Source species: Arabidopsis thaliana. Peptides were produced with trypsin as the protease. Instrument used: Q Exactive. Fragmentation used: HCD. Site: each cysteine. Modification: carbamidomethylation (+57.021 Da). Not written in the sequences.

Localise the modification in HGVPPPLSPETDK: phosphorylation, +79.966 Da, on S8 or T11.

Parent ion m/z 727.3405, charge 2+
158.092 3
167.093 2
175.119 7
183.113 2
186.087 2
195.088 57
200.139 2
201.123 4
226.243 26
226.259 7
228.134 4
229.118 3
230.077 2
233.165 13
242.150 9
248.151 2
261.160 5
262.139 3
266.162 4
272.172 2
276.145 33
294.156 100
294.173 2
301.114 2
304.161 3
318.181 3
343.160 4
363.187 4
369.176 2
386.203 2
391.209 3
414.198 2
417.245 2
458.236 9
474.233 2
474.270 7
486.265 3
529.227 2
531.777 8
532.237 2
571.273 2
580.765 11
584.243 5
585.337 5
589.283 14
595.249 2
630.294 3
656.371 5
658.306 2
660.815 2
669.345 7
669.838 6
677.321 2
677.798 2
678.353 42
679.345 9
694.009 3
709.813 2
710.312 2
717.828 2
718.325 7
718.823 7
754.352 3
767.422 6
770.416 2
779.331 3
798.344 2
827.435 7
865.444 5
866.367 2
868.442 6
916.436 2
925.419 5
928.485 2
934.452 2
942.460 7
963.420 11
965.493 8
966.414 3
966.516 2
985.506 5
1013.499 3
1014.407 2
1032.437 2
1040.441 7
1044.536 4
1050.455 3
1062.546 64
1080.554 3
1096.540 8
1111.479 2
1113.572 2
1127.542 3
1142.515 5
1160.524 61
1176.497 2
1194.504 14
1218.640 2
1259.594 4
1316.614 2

ion(s): y3 at 363.187 and y5 at 589.283 | fits: S8 | does not fit: T11. The modification is located at S8, i.e. HGVPPPLS[Phospho]PETDK.

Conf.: 99%
Explained peaks: 167.093 = a2, 195.088 = b2, 262.139 = y2, 266.162 = a3, 276.145 = b3-H2O, 294.156 = b3, 363.187 = y3, 391.209 = b4, 531.777 = y10-H3PO4++, 532.237 = y9++, 571.273 = y5-H2O, 580.765 = y10++, 589.283 = y5, 630.294 = y11++, 658.306 = y6-H3PO4, 678.353 = prec-H3PO4++, 718.823 = prec-NH3++, 767.422 = b8-H3PO4, 868.442 = y8-H3PO4, 965.493 = y9-H3PO4, 966.414 = y8, 1062.546 = y10-H3PO4, 1142.515 = y10-H2O, 1160.524 = y10, 1218.640 = y12-H3PO4, 1259.594 = y11, 1316.614 = y12